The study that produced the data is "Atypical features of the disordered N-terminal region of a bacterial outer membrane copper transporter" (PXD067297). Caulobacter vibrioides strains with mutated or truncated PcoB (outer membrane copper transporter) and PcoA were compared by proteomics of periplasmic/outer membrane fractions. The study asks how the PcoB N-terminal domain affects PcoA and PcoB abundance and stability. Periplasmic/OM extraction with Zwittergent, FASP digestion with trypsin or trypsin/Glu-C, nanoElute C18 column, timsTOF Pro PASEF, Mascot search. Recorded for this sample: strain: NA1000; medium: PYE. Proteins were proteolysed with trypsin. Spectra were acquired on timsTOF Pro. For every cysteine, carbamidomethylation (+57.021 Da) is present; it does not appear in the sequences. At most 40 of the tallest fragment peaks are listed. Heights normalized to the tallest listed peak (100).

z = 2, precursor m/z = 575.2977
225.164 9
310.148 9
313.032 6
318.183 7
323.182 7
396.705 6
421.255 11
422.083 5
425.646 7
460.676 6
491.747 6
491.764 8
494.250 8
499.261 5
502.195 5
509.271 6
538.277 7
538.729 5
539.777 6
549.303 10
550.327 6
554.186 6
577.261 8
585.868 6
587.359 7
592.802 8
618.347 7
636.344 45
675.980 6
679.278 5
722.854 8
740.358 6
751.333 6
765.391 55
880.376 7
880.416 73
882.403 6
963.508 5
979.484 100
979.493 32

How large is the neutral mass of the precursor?
In daltons, 1148.581, from (m/z − 1.00728) × 2.

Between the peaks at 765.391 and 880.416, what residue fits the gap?
Gap: 115.025 | Match: aspartate (D) | Residue mass: 115.027

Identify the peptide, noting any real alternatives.
AVVDESQVFR (confident)

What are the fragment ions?
421.255: y3
539.777: y9^2
636.344: y5
765.391: y6
880.416: y7
979.484: y8

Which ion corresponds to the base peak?
The peak at m/z 979.484 belongs to y8, i.e. the last 8 residues (VDESQVFR), charge 1+.

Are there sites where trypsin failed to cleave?
None present.